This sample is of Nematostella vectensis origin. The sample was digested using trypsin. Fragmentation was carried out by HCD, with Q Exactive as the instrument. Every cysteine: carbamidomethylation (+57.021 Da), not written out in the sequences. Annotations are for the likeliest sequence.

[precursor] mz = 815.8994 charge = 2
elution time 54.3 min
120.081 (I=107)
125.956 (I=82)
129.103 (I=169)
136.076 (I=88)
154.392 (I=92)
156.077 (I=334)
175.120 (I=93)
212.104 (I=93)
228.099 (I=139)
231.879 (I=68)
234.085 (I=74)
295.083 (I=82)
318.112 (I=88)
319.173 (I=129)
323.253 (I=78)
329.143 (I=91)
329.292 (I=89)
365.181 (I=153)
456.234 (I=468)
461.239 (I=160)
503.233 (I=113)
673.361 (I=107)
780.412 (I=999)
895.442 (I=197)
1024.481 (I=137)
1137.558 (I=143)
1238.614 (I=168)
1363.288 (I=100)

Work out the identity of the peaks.
175.120	y1
319.173	y3
456.234	y4
780.412	y7
895.442	y8
1024.481	y9
1137.558	y10
1238.614	y11
228.099	b3-H2O
120.081	immonium F

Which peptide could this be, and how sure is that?
1) TSGFTLEDPQVHSGR: 0.99

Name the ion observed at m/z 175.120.
That's y1 at m/z 175.120, in other words the last residue (R), charge 1+.

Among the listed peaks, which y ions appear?
y1, y3, y4, y7, y8, y9, y10 and y11.